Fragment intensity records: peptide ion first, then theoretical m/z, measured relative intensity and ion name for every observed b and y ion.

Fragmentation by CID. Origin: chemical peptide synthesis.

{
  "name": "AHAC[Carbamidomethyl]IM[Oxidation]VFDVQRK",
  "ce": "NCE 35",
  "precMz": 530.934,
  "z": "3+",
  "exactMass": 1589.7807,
  "mz_values": [209.103, 265.674, 280.140, 303.214, 323.188, 350.649, 396.722, 400.183, 431.272, 440.171, 446.256, 473.717, 519.774, 553.255, 576.316, 644.794, 645.368, 656.331, 691.850, 700.291, 722.845, 760.379, 792.436, 799.359, 891.505, 1061.454],
  "intensity_values": [170, 60, 40, 30, 20, 30, 60, 30, 60, 30, 70, 40, 320, 40, 40, 20, 140, 140, 999, 70, 30, 10, 90, 70, 40, 20],
  "label": ["b(2)", "y(4)++", "b(3)", "y(2)", "y(5)++", "b(6)++", "y(6)++", "b(7)++", "y(3)", "b(4)", "y(7)++", "b(8)++", "y(8)++", "b(5)", "y(9)++", "b(11)++", "y(5)", "y(10)++", "y(11)++", "b(6)", "b(12)++", "y(12)++", "y(6)", "b(7)", "y(7)", "b(9)"]
}

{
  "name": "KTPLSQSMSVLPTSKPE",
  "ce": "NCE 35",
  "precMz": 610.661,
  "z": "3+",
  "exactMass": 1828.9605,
  "mz_values": [245.113, 329.674, 373.208, 386.216, 440.287, 460.240, 479.266, 480.745, 527.319, 530.279, 544.786, 561.288, 586.821, 588.302, 635.347, 652.332, 655.377, 658.341, 685.871, 695.848, 729.387, 742.409, 771.425, 793.435, 800.916, 841.961, 851.440, 873.450, 960.482, 1059.550, 1172.634],
  "intensity_values": [40, 240, 20, 90, 20, 30, 20, 20, 30, 140, 30, 130, 939, 280, 20, 20, 10, 999, 20, 40, 50, 60, 90, 200, 10, 310, 170, 10, 20, 70, 70],
  "label": ["y(2)", "y(6)++", "y(3)", "y(7)++", "b(4)", "y(4)", "y(9)++", "b(9)++", "b(5)", "b(10)++", "y(10)++", "y(5)", "b(11)++", "y(11)++", "b(12)++", "y(12)++", "b(6)", "y(6)", "b(13)++", "y(13)++", "b(14)++", "b(7)", "y(7)", "b(15)++", "y(15)++", "b(16)++", "y(16)++", "b(8)", "b(9)", "b(10)", "b(11)"]
}

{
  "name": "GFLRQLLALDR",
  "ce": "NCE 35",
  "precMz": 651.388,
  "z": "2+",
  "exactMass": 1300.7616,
  "mz_values": [205.097, 290.146, 294.179, 318.181, 403.230, 414.751, 450.277, 474.267, 492.801, 506.819, 549.343, 564.332, 587.351, 602.341, 622.877, 700.435, 715.425, 828.494, 899.546, 984.595, 1012.630, 1127.657],
  "intensity_values": [10, 40, 30, 30, 60, 10, 20, 290, 50, 10, 30, 50, 180, 60, 130, 140, 70, 440, 210, 30, 140, 999],
  "label": ["b(2)", "y(2)", "y(5)++", "b(3)", "y(3)", "y(7)++", "b(8)++", "y(4)", "y(8)++", "b(9)++", "y(9)++", "b(10)++", "y(5)", "b(5)", "y(10)++", "y(6)", "b(6)", "y(7)", "b(8)", "y(8)", "b(9)", "b(10)"]
}

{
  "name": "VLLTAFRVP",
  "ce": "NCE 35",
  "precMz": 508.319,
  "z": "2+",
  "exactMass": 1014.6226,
  "mz_values": [213.160, 215.139, 326.244, 371.240, 401.253, 402.242, 427.292, 450.787, 458.784, 498.329, 518.309, 589.346, 645.397, 690.393, 801.498, 803.477, 900.567, 916.561],
  "intensity_values": [163, 41, 92, 71, 112, 122, 153, 265, 112, 999, 336, 336, 31, 275, 122, 245, 530, 31],
  "label": ["b(2)", "y(2)", "b(3)", "y(3)", "b(7)++", "y(7)++", "b(4)", "b(8)++", "y(8)++", "b(5)", "y(4)", "y(5)", "b(6)", "y(6)", "b(7)", "y(7)", "b(8)", "y(8)"]
}

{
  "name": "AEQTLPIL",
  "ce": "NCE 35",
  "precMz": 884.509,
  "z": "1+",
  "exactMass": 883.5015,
  "mz_values": [329.146, 342.239, 430.193, 455.323, 543.277, 640.330, 753.414],
  "intensity_values": [30, 80, 40, 70, 999, 90, 420],
  "label": ["b(3)", "y(3)", "b(4)", "y(4)", "b(5)", "b(6)", "b(7)"]
}

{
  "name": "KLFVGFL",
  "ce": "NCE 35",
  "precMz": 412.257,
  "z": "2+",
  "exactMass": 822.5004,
  "mz_values": [132.102, 242.186, 279.170, 336.192, 346.710, 389.255, 435.260, 488.323, 545.345, 582.329, 692.413],
  "intensity_values": [172, 71, 81, 252, 91, 464, 282, 424, 131, 121, 999],
  "label": ["y(1)", "b(2)", "y(2)", "y(3)", "b(6)++", "b(3)", "y(4)", "b(4)", "b(5)", "y(5)", "b(6)"]
}

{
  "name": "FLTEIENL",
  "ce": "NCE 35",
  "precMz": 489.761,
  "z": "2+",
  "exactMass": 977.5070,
  "mz_values": [246.145, 261.160, 362.207, 375.187, 604.334, 617.314, 718.362, 733.377, 831.446, 847.420],
  "intensity_values": [454, 454, 121, 454, 545, 61, 999, 635, 61, 545],
  "label": ["y(2)", "b(2)", "b(3)", "y(3)", "b(5)", "y(5)", "y(6)", "b(6)", "y(7)", "b(7)"]
}

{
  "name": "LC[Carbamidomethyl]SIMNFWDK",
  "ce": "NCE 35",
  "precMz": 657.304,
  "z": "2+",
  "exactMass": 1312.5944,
  "mz_values": [262.140, 274.122, 361.154, 448.219, 474.238, 520.747, 595.287, 600.762, 605.279, 709.330, 719.321, 840.371, 866.390, 953.455, 1040.487, 1052.469, 1167.496, 1200.518],
  "intensity_values": [30, 220, 60, 110, 50, 20, 100, 240, 40, 200, 30, 420, 30, 170, 999, 20, 60, 30],
  "label": ["y(2)", "b(2)", "b(3)", "y(3)", "b(4)", "y(8)++", "y(4)", "y(9)++", "b(5)", "y(5)", "b(6)", "y(6)", "b(7)", "y(7)", "y(8)", "b(8)", "b(9)", "y(9)"]
}

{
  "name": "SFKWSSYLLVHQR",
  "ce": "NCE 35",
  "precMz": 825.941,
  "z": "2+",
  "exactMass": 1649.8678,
  "mz_values": [303.178, 363.203, 440.236, 443.708, 464.772, 508.288, 539.305, 549.282, 551.804, 556.792, 606.327, 636.314, 644.844, 652.389, 674.856, 708.891, 723.346, 738.885, 765.473, 782.425, 886.409, 928.536, 999.493, 1015.568, 1102.600, 1112.578, 1211.646, 1288.680, 1348.705, 1416.775, 1476.763],
  "intensity_values": [90, 50, 559, 40, 10, 30, 500, 350, 10, 30, 10, 160, 160, 450, 40, 539, 90, 30, 480, 340, 120, 260, 130, 380, 999, 210, 310, 619, 140, 20, 90],
  "label": ["y(2)", "b(3)", "y(3)", "b(7)++", "y(7)++", "y(8)++", "y(4)", "b(4)", "y(9)++", "b(9)++", "b(10)++", "b(5)", "y(10)++", "y(5)", "b(11)++", "y(11)++", "b(6)", "b(12)++", "y(6)", "y(12)++", "b(7)", "y(7)", "b(8)", "y(8)", "y(9)", "b(9)", "b(10)", "y(10)", "b(11)", "y(11)", "b(12)"]
}